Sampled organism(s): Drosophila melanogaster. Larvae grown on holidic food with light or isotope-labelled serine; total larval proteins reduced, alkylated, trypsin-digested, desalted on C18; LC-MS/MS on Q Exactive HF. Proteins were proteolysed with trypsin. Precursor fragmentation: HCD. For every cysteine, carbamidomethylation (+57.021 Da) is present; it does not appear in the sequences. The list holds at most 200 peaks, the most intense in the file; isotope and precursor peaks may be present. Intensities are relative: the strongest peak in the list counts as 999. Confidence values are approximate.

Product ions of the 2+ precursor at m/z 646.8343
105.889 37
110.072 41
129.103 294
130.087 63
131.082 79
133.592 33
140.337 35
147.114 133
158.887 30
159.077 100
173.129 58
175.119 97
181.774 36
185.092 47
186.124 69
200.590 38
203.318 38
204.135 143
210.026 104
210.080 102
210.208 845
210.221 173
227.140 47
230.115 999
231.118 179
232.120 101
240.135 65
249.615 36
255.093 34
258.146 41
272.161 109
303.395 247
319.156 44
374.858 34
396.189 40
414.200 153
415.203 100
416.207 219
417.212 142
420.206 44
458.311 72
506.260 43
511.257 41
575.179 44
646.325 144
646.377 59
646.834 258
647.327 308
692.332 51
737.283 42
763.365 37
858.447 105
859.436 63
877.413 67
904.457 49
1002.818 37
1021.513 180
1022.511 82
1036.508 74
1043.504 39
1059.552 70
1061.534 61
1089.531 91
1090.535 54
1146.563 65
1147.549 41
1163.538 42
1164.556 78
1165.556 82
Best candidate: SALYGRPAGSEGK
Confidence: 99%
PTMs: none | Formula: C55H89N17O19 | Monoisotopic mass: 1291.6521 Da | Error: +1.5 ppm | Bonds covered: 6 of 12 | Protein's organism: Drosophila melanogaster | Observed mass: 1291.654 Da | Residues the ladder does not order: S1-A2, G5-G9, S10-E11
Fragment annotation: 129.10 y1-H2O, 130.09 y1-NH3, 131.08 a2, 147.11 y1, 159.08 b2, 186.12 y2-H2O, 204.14 y2, 272.16 b3, 420.21 y4, 511.26 y10++, 646.83 precursor++, 858.45 y9, 1021.51 y10, 1022.51 y10 iso1, 1061.53 a11, 1089.53 b11, 1090.54 b11 iso1, 1146.56 b12